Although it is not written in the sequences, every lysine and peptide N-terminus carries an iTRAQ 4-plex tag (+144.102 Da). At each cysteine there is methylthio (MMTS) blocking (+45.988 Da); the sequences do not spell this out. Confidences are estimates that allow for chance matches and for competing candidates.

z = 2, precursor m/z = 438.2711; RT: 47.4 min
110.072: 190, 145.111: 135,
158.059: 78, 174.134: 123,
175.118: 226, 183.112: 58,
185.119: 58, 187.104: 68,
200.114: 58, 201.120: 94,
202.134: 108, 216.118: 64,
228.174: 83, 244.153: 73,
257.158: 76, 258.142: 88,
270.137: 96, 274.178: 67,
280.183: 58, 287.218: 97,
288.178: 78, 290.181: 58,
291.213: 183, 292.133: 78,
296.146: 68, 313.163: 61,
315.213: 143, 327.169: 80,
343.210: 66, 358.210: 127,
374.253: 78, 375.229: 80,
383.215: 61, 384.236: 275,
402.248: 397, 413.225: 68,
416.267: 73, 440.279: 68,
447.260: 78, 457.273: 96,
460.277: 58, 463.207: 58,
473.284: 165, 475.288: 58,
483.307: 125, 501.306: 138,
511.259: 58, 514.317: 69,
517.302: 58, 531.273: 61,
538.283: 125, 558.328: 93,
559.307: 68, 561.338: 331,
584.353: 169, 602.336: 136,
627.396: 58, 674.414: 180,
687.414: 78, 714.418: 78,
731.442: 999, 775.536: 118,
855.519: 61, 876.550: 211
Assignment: GLSVTVR, probability 98%
PTMs: only the fixed ones | Formula: C35[13C]3H70N11[15N]O11 | Mass error: -9.3 ppm | Matched intensity: 36% | Cleavages seen: 5 of 6 | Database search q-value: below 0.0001
Fragment matches: 174.13 a1 | 175.12 y1 | 202.13 b1 | 257.16 y2-NH3 | 287.22 a2 | 315.21 b2 | 358.21 y3-NH3 | 374.25 a3 | 375.23 y3 | 384.24 b3-H2O | 402.25 b3 | 457.27 y4-NH3 | 483.31 b4-H2O | 501.31 b4 | 561.34 y5 | 584.35 b5-H2O | 674.41 y6

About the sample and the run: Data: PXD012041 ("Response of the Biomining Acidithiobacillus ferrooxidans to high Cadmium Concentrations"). Material from Acidithiobacillus ferrooxidans ATCC 53993 was analysed. Sample details: strain: ATCC 53993; material: cells; itraq mix: control (114), adapted to 100 mM CdSO4 (115), 60 min shock in 75 mM CdSO4 (116). Protease for the digest: trypsin. Analysis was carried out on TripleTOF 5600.